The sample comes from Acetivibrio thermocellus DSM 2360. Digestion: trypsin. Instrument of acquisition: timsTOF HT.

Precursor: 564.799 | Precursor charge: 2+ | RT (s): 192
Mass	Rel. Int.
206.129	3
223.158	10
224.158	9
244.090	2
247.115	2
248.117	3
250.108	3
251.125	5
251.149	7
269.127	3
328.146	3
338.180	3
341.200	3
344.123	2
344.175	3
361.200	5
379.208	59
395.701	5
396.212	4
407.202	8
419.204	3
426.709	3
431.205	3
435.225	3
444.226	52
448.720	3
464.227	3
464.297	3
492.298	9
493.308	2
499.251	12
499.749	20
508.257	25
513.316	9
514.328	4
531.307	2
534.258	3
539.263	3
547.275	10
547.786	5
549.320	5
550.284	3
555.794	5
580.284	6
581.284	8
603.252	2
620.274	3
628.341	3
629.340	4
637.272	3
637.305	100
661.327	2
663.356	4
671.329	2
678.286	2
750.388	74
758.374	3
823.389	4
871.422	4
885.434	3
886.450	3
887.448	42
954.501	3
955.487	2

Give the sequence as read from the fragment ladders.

Taking the precursor at m/z 564.799 with its charge of 2+, we get a neutral mass of 1127.583 Da.

y ions in order from the C-terminus, measured from water plus a proton (19.018):
y2 338.180: +319.162 = possibly R + Y (order not shown)
y? 580.284: +242.104 = possibly N + Q (order not shown)
y? 637.305: +57.021 = G
y? 750.388: +113.083 = L/I
y? 887.448: +137.060 = H
Difference between MH+ and the last y ion: 241.14 = possibly L/I + Q (order not shown)

b series read N-terminus first; origin at a proton (1.007):
b? 379.208: +378.201 = an unresolved gap
b? 492.298: +113.090 = L/I
b? 549.320: +57.022 = G
b? 663.356: +114.036 = maybe N, or G + G
How far from the last b ion to MH+ minus water? 447.22 = an unresolved gap

Across the two ladders, b 663.356 to the complement of y 338.180: 128.06 = Q

Together the steps give {241.14}HLG{114.036}Q{319.162}, with each open stretch written as its mass. Leu and Ile weigh the same, so both are written L.

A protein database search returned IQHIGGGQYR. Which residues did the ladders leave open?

241.14 Da is IQ, whose residues add up to 241.143.
114.036 Da is GG, whose residues add up to 114.043.
319.162 Da is YR, whose residues add up to 319.164.
Whole peptide: calculated 1127.584 Da, measured 1127.583.

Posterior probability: 99%
Fragment ions:
637.305	y6
750.388	y7
379.208	b3
444.226	y8^2
887.448	y8
508.257	y9^2
499.749	y9-17^2
492.298	b4
251.149	internal-HI
580.284	y5
361.200	b3-18
555.794	parent-18^2
549.320	b5
663.356	b7
396.212	b8^2
620.274	y6-17
464.297	a4
338.180	y2
531.307	b5-18